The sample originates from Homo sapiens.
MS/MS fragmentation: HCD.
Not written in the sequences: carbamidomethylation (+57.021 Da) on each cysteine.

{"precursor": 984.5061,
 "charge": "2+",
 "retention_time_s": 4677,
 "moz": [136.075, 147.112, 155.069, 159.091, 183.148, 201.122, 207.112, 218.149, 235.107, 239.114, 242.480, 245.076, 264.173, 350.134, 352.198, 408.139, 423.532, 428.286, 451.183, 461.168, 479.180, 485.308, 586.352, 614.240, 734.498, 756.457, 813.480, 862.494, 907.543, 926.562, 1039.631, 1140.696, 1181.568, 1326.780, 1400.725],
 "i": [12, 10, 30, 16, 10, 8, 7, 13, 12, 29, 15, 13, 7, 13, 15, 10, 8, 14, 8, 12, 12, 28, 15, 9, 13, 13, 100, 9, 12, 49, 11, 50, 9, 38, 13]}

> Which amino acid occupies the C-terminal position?
Lysine (K).

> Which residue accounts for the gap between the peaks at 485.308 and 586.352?
It works out to 101.044, which fits threonine (T) (residue mass 101.048).

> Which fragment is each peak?
y1 +K = 147.112 | y2 +A = 218.149 | y4 +PI = 428.286 | y5 +G = 485.308 | y6 +T = 586.352 | y8 +GI = 756.457 | y9 +G = 813.480 | y10 +I = 926.562 | y12 +TL = 1140.696 | y13 +W = 1326.780 | b2 +SF = 235.107 | b3 +D = 350.134 | b4 +E = 479.180 | y2-NH3 = 201.122 | b4-H2O = 461.168 | a2 = 207.112 | a4 = 451.183 | internal DE = 245.076 | internal DEY = 408.139 | immonium Y = 136.075 | immonium W = 159.091

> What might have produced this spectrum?
SFDEYWTLIGGITGPIAK, probability 0.99

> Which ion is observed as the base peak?
Peak at m/z 813.480, assigned y9: the last 9 residues (GGITGPIAK), charge 1+.

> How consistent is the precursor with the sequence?
Expected m/z 984.5093; deviation -3.2 ppm.